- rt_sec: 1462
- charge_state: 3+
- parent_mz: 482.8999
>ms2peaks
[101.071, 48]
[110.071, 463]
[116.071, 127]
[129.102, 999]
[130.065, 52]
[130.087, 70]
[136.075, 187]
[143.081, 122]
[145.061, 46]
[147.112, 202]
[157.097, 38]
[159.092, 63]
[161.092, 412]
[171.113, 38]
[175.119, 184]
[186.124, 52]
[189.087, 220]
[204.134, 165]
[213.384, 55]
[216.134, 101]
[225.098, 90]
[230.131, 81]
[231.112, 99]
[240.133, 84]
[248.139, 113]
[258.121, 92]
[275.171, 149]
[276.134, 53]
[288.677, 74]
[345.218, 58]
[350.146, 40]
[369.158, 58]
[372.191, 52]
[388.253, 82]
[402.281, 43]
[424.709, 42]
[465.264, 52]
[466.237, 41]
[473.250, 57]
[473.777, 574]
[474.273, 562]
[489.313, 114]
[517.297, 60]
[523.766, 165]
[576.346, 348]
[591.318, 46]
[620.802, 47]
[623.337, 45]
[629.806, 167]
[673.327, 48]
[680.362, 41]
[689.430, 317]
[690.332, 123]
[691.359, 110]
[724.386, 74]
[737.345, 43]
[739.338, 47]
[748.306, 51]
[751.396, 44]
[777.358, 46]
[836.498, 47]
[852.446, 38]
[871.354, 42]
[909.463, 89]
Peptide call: TSPDHGTAYEIAGK
Certainty: firm, 99%
Alternatives: none
Mass error: -0.6 ppm
Intensity explained: 45%
Bonds covered: 12 of 13
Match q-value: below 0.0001
From protein: 4-hydroxythreonine-4-phosphate dehydrogenase PdxA (pdxA, A0A223V4P6)
Location: 295-308
Peaks accounted for: [(110.071, "H immonium"), (129.102, "y1-H2O"), (130.087, "y1-NH3"), (136.075, "Y immonium"), (147.112, "y1"), (161.092, "a2"), (186.124, "y2-H2O"), (189.087, "b2"), (204.134, "y2"), (275.171, "y3"), (350.146, "internal PDH"), (388.253, "y4"), (517.297, "y5"), (523.766, "y10++"), (620.802, "y12-H2O++"), (629.806, "y12++"), (673.327, "y13++"), (680.362, "y6"), (751.396, "y7"), (852.446, "y8"), (909.463, "y9")]

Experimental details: Sample origin: Maribacter sp. MAR_2009_72. The study asks how particle-associated Maribacter strains degrade laminarin without a canonical polysaccharide utilization locus. Maribacter sp. MAR_2009_72 was grown on limiting casamino acids alone or with added laminarin, glucose or galactose, in triplicate cultures, and whole-cell proteomes were compared. Sample conditions: strain: MAR_2009_72 (DSM 29384); material: cells; medium: HaHa_100V with 0.3 g/L casamino acids; treatment: galactose; dose: 2 g/L; time: harvest at OD600 0.25. Proteolysis: trypsin. The instrument in this experiment was Q Exactive HF; ions were fragmented by HCD.